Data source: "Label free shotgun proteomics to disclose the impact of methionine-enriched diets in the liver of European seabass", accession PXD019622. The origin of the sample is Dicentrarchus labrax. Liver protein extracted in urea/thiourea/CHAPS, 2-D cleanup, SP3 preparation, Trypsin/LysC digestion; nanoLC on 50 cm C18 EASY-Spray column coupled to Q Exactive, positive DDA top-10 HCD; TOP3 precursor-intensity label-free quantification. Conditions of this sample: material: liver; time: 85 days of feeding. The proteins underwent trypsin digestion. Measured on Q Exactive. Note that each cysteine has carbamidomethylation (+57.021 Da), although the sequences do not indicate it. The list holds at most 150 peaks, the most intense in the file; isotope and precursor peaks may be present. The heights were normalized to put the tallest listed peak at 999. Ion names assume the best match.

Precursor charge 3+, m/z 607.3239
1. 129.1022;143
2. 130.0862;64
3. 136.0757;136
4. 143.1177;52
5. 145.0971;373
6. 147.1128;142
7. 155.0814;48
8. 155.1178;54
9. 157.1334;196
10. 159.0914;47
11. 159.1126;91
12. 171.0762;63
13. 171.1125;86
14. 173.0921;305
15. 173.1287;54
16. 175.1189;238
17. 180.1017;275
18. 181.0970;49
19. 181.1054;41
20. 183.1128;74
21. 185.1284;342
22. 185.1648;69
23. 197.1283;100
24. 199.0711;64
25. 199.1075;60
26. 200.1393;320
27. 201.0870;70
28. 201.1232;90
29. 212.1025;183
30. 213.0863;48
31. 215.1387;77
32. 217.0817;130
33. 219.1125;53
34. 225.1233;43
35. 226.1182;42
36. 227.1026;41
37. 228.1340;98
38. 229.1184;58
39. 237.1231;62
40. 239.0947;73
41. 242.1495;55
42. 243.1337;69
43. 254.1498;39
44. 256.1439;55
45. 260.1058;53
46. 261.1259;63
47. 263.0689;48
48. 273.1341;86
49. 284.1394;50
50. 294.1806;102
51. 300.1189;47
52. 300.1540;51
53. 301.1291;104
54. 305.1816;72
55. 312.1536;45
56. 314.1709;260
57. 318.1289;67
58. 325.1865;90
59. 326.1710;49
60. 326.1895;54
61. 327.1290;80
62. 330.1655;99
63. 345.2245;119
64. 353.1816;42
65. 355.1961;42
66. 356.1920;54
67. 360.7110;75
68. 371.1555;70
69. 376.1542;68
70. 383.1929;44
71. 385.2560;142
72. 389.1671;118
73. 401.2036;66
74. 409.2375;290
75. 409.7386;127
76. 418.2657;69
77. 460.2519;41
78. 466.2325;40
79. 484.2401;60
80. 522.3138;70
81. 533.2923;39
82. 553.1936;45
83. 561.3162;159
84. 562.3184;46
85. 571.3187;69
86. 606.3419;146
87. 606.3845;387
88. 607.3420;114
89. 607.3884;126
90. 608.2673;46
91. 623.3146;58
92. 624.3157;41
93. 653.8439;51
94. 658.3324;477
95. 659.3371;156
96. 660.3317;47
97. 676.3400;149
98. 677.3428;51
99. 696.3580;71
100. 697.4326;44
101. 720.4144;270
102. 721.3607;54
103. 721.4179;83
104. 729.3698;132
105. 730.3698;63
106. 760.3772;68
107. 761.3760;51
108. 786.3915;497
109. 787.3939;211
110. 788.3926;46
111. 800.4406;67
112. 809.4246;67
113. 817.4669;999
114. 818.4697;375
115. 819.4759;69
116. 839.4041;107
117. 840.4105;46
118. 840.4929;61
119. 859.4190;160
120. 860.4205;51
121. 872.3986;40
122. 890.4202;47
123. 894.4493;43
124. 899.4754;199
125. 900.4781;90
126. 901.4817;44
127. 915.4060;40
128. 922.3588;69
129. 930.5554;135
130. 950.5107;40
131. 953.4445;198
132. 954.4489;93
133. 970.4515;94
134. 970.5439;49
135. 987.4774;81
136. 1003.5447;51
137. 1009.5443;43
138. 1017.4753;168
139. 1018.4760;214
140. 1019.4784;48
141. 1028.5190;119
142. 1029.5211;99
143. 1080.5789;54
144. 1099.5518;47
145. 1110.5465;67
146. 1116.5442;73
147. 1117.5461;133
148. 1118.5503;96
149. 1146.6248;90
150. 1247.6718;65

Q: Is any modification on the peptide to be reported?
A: The answer is no.

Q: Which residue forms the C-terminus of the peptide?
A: Arginine, R.

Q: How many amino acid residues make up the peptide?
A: 17 residues in total.

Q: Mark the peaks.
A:
mz,ion
145.0971,a(2)
155.0814,b(2)-H2O
173.0921,b(2)
175.1189,y(1)
300.1189,int TSE-H2O
300.1540,int DLA
312.1536,int TDL-H2O
318.1289,int TSE
330.1655,int TDL
360.7110,y(6)²⁺
371.1555,b(4)-H2O
385.2560,y(3)
389.1671,b(4)
401.2036,int ATDL
409.2375,y(7)²⁺
409.7386,y(7)²⁺ 13C
484.2401,b(5)-H2O
522.3138,y(4)
720.4144,y(6)
721.4179,y(6) 13C
800.4406,y(7)-NH3
817.4669,y(7)
818.4697,y(7) 13C
819.4759,y(7) 13C2
872.3986,b(9)-H2O
930.5554,y(8)
1146.6248,y(10)
1247.6718,y(11)

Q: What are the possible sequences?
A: TATDLATSELPPTHPIR (confident)